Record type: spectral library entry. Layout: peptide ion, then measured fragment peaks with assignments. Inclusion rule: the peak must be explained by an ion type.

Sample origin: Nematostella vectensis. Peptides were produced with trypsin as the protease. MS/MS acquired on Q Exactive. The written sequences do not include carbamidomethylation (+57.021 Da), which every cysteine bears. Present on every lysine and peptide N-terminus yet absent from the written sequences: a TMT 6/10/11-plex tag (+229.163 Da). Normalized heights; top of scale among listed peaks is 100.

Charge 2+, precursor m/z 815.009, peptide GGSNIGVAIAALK
230.1693 100 intact tag
287.1905 13 b1
376.2745 76 y1
489.3568 35 y2
545.2876 36 b4
560.3958 22 y3
630.3734 21 a5
631.4323 36 y4
658.3693 18 b5
715.3906 29 b6
744.5125 15 y5
885.4958 46 b8
914.6110 11 y7
971.6348 21 y8
998.5756 24 b9
1069.6116 24 b10
1140.6544 28 b11
1253.7288 11 b12
Conf.: very high

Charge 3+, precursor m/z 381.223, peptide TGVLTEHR
102.0551 5 imm. E
110.0713 23 imm. H
112.0869 4 imm. R-17
158.0920 6 y1-17
175.1185 53 y1
187.1436 2 int. LT-28
197.1280 2 int. LT-18
215.1384 2 int. LT
230.1696 8 intact tag
252.1447 7 y6(3+)
294.1663 6 y2-18
303.2220 3 a1
312.1769 64 y2
328.1789 2 y5(2+)
331.2169 12 b1
350.1451 2 int. TEH-18
360.2434 7 a2
368.1555 4 int. TEH
370.2278 4 b2-18
388.2382 98 b2
423.2088 14 y3-18
424.1916 3 y3-17
441.2194 22 y3
459.3116 60 a3
487.3065 100 b3
524.2567 8 y4-18
525.2384 4 y4-17
542.2666 64 y4
572.3955 4 a4
600.3901 14 b4
637.3395 6 y5-18
655.3503 11 y5
683.4269 3 b5-18
Conf.: very high

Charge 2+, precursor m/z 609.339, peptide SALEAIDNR
102.0549 2 imm. E
112.0868 5 imm. R-17
157.1081 2 y1-18
158.0918 6 y1-17
175.1183 22 y1
185.1276 2 int. AL
202.0815 1 int. DN-28
230.0763 1 int. DN
230.1694 45 intact tag
271.1497 2 y2-18
272.1343 23 y2-17
289.1608 100 y2
289.2047 4 a1
314.1700 2 int. ALE
317.2010 11 b1
360.2429 4 a2
387.1612 3 y3-17
388.2378 13 b2
404.1873 2 y3
473.3277 4 a3
501.3217 13 b3
588.3071 8 y5
602.3697 4 a4
630.3637 28 b4
673.4059 3 a5
683.3918 1 b5-18
701.4005 27 b5
717.3491 4 y6
786.4863 2 a6
814.4848 10 b6
830.4327 4 y7
901.4691 6 y8
929.5109 40 b7
1043.5486 3 b8
Conf.: very high

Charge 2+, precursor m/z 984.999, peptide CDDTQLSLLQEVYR
101.0708 8 imm. Q
112.0868 8 imm. R-17
136.0751 19 imm. Y
158.0917 11 y1-17
175.1182 73 y1
230.1124 5 int. TQ
230.1692 75 intact tag
242.1485 9 int. QL
258.1075 8 int. QE
321.1541 22 y2-17
338.1810 14 y2
357.1752 6 int. QEV
362.2040 23 a1
371.1911 10 int. LQE
390.1992 25 b1
437.2491 27 y3
505.2254 52 b2
566.2891 8 y4
620.2515 100 b3
694.3473 8 y5
721.3001 16 b4
807.4318 18 y6
821.3644 11 a5
831.3433 6 b5-18
849.3569 46 b5
920.5125 11 y7
962.4398 28 b6
1007.5458 28 y8
1031.4628 44 b7-18
1049.4728 46 b7
1120.6310 24 y9
1144.5453 14 b8-18
1162.5575 25 b8
1248.6877 19 y10
1275.6405 23 b9
1349.7350 78 y11
1403.6992 7 b10
1464.7635 41 y12
1532.7455 12 b11
1579.7915 23 y13
1631.8063 5 b12
Conf.: very high